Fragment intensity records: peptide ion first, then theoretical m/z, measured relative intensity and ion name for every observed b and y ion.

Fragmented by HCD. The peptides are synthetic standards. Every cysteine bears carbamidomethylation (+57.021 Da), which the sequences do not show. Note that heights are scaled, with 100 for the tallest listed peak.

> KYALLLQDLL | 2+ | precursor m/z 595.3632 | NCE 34
132.102 = 43 y1; 245.186 = 25 y2; 292.166 = 5 b2; 295.189 = 1 b5(2+); 351.731 = 8 b6(2+);
360.213 = 3 y3; 363.203 = 13 b3; 415.760 = 4 b7(2+); 473.274 = 10 b8(2+); 476.287 = 33 b4;
488.271 = 7 y4; 529.816 = 1 b9(2+); 589.371 = 73 b5; 601.356 = 4 y5; 702.455 = 50 b6;
714.440 = 1 y6; 830.513 = 14 b7; 898.561 = 1 y8; 945.540 = 100 b8; 1058.625 = 14 b9

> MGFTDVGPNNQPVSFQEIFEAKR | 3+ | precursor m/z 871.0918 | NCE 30
175.119 = 17 y1; 189.069 = 15 b2; 303.214 = 3 y2; 336.138 = 20 b3; 374.251 = 12 y3;
437.185 = 11 b4; 446.748 = 2 y7(2+); 503.294 = 9 y4; 510.777 = 4 y8(2+); 552.212 = 26 b5;
584.311 = 5 y9(2+); 627.828 = 11 y10(2+); 650.362 = 26 y5; 708.302 = 8 b7; 725.888 = 25 y12(2+);
763.446 = 16 y6; 789.917 = 3 y13(2+); 846.939 = 8 y14(2+); 892.489 = 20 y7; 903.960 = 4 y15(2+);
952.487 = 48 y16(2+); 980.997 = 100 y17(2+); 1020.547 = 18 y8; 1030.532 = 24 y18(2+); 1033.441 = 2 b10;
1088.045 = 12 y19(2+); 1138.569 = 10 y20(2+); 1161.499 = 7 b11; 1167.616 = 14 y9; 1240.614 = 6 y22(2+);
1254.648 = 35 y10; 1353.716 = 7 y11; 1450.769 = 62 y12; 1578.828 = 4 y13; 1692.870 = 2 y14

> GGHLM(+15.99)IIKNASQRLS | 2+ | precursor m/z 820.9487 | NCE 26
110.071 = 7 imm H; 252.109 = 45 b3; 365.193 = 35 b4; 512.229 = 31 b5; 590.326 = 13 y5;
625.313 = 32 b6; 661.363 = 14 y6; 695.398 = 20 y12(2+); 711.885 = 30 b13(2+); 738.397 = 31 b7;
763.927 = 44 y13(2+); 768.427 = 100 b14(2+); 775.406 = 48 y7; 903.501 = 47 y8; 1016.585 = 47 y9;
1129.669 = 33 y10; 1276.704 = 18 y11; 1389.788 = 11 y12

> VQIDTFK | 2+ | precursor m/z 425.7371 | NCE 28
147.113 = 11 y1; 228.134 = 44 b2; 294.181 = 9 y2; 376.203 = 6 y6(2+); 395.229 = 17 y3;
456.245 = 1 b4; 510.256 = 20 y4; 623.340 = 100 y5; 751.398 = 33 y6

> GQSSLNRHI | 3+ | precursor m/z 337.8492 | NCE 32
132.102 = 20 y1; 186.087 = 18 b2; 269.161 = 26 y2; 270.156 = 9 y4(2+); 326.698 = 20 y5(2+);
370.214 = 25 y6(2+); 372.193 = 3 b7(2+); 413.730 = 11 y7(2+); 425.262 = 15 y3; 539.305 = 100 y4;
652.389 = 44 y5; 739.421 = 17 y6

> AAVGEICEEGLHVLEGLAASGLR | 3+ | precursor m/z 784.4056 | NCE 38
143.081 = 62 b2; 175.119 = 26 y1; 242.150 = 23 b3; 252.150 = 1 y5(2+); 288.203 = 3 y2;
299.171 = 17 b4; 345.224 = 11 y3; 428.214 = 15 b5; 432.257 = 20 y4; 503.294 = 27 y5;
541.298 = 3 b6; 574.331 = 39 y6; 611.849 = 24 y12(2+); 668.391 = 1 y13(2+); 687.415 = 10 y7;
696.902 = 7 y14(2+); 744.436 = 65 y8; 761.423 = 9 y15(2+); 825.944 = 9 y16(2+); 873.479 = 50 y9;
905.959 = 35 y17(2+); 962.501 = 18 y18(2+); 986.563 = 100 y10; 1027.023 = 4 y19(2+); 1055.533 = 26 y20(2+);
1085.631 = 55 y11; 1105.068 = 3 y21(2+); 1222.690 = 50 y12; 1335.774 = 7 y13; 1392.796 = 18 y14;
1521.838 = 8 y15; 1650.881 = 4 y16; 1810.912 = 2 y17

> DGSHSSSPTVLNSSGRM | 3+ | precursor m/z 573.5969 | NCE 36
150.058 = 35 y1; 173.056 = 2 b2; 306.159 = 5 y2; 363.181 = 14 y3; 378.151 = 7 b8(2+);
382.690 = 2 y7(2+); 397.147 = 9 b4; 428.675 = 11 b9(2+); 450.213 = 32 y4; 484.179 = 12 b5;
537.245 = 62 y5; 571.211 = 8 b6; 651.288 = 100 y6; 658.243 = 40 b7; 764.372 = 38 y7;
856.343 = 30 b9; 863.440 = 20 y8; 955.412 = 17 b10

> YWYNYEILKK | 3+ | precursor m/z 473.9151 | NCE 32
147.113 = 66 y1; 251.192 = 7 y4(2+); 275.208 = 60 y2; 350.150 = 100 b2; 388.292 = 63 y3;
397.245 = 8 y6(2+); 454.266 = 12 y7(2+); 501.376 = 74 y4; 513.213 = 11 b3; 535.798 = 46 y8(2+);
627.256 = 25 b4; 628.837 = 15 y9(2+); 630.419 = 51 y5; 790.320 = 11 b5; 793.482 = 66 y6;
907.525 = 65 y7; 1070.588 = 23 y8

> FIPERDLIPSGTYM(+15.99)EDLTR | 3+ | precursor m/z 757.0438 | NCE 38
175.119 = 48 y1; 261.160 = 100 b2; 276.167 = 15 y2; 389.251 = 56 y3; 390.681 = 3 y6(2+);
472.213 = 5 y7(2+); 487.255 = 4 b4; 504.278 = 17 y4; 633.320 = 21 y5; 780.356 = 12 y6;
871.467 = 17 b7; 943.419 = 3 y7; 984.551 = 6 b8; 1004.986 = 5 y17(2+); 1044.467 = 4 y8;
1188.520 = 4 y10

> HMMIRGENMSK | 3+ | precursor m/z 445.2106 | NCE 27
147.113 = 44 y1; 234.145 = 23 y2; 269.107 = 34 b2; 335.170 = 2 b5(2+); 400.147 = 3 b3;
428.202 = 9 b7(2+); 467.742 = 6 y8(2+); 485.223 = 93 b8(2+); 533.263 = 67 y9(2+); 550.744 = 44 b9(2+);
594.260 = 40 b10(2+); 598.783 = 100 y10(2+); 665.292 = 2 y6; 969.439 = 9 b8